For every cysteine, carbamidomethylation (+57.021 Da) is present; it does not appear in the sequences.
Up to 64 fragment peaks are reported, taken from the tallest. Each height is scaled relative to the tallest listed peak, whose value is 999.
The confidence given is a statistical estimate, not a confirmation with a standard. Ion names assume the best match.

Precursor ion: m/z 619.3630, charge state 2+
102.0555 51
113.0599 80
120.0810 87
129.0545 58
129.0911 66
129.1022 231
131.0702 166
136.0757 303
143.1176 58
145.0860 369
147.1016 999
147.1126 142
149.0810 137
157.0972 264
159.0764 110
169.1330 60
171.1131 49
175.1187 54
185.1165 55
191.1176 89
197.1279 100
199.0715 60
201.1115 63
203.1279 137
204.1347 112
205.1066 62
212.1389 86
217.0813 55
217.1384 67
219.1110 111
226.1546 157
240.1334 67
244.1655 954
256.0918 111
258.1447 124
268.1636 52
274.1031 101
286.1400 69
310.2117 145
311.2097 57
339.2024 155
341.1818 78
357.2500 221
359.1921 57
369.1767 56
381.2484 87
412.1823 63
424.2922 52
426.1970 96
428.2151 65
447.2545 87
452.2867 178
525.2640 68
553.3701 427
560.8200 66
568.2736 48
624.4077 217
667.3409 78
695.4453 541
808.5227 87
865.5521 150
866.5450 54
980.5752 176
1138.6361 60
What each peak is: 147.1126 (y1 +K), 244.1655 (y2 +P), 357.2500 (y3 +L), 553.3701 (y5 +PV), 624.4077 (y6 +A), 695.4453 (y7 +A), 808.5227 (y8 +I), 865.5521 (y9 +G), 980.5752 (y10 +N(deam)), 1138.6361 (y12 +GT), 157.0972 (b2 +VG), 258.1447 (b3 +T), 226.1546 (y2-18), 560.8200 (y12-18^2+), 240.1334 (b3-18), 412.1823 (b5-18), 525.2640 (b6-18), 667.3409 (b8-18), 129.1022 (a2), 143.1176 (int. GI-28), 159.0764 (int. GT), 169.1330 (int. PV-28), 171.1131 (int. GI), 197.1279 (int. PV), 199.0715 (int. TN(deam)-18), 217.0813 (int. TN(deam)), 256.0918 (int. GTN(deam)-18), 268.1636 (int. APV), 274.1031 (int. GTN(deam)), 286.1400 (int. N(deam)GI), 310.2117 (int. PVL), 339.2024 (int. AAPV), 381.2484 (int. APVL)
Best match: VGTN(deam)GIAAPVLPK (very high)
PTMs: deamidation on N4 | Cleavages seen: 11 of 12 | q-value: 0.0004 | Observed mass: 1236.711 Da | Order not fixed by the main ion series: P9-V10

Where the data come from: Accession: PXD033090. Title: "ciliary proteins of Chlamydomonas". Species of origin: Chlamydomonas reinhardtii. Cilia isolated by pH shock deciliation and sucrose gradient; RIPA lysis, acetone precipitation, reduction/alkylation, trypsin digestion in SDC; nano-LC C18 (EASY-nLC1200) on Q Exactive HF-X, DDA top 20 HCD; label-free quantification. The sample: strain: 21gr (CC-1690, mt+); genotype: wild type; material: cilia. Proteins were proteolysed with trypsin. The peptide ions were fragmented by HCD.